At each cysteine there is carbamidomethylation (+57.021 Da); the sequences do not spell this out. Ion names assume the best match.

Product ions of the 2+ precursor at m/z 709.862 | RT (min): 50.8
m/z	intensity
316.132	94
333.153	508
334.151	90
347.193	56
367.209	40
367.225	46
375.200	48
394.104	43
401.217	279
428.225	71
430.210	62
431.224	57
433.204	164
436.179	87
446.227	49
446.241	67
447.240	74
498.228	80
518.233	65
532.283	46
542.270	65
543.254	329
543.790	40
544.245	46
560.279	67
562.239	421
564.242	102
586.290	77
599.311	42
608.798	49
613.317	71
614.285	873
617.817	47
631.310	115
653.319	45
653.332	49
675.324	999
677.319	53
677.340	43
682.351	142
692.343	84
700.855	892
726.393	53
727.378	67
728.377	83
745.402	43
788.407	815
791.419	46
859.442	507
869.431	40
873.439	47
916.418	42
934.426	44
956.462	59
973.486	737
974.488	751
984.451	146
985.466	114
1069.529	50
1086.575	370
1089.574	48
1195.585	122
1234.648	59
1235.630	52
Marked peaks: 433.204 -> y3; 562.239 -> y4; 675.324 -> y5; 788.407 -> y6; 859.442 -> y7; 973.486 -> y8; 1086.575 -> y9; 543.790 -> y9 2+; 333.153 -> b3; 446.241 -> b4; 560.279 -> b5; 631.310 -> b6; 956.462 -> y8-NH3; 1069.529 -> y9-NH3; 608.798 -> y10-NH3 2+; 316.132 -> b3-NH3; 428.225 -> b4-H2O; 542.270 -> b5-H2O; 543.254 -> b5-NH3; 614.285 -> b6-NH3; 726.393 -> b7-H2O; 727.378 -> b7-NH3; 532.283 -> a5; 700.855 -> parent-H2O 2+; 375.200 -> internal FIN; 974.488 -> y8 M+1
Peptide: QGFINAIIEEER, probability 0.99
Monoisotopic mass: 1417.7201 Da; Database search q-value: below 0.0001; Neutral mass: 1417.709 Da; Residues the ladder does not order: Q1-F3, E10-R12

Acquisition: Sample conditions: organism: Macaca fascicularis; material: sperm. Protease for the digest: trypsin. Run on timsTOF Pro.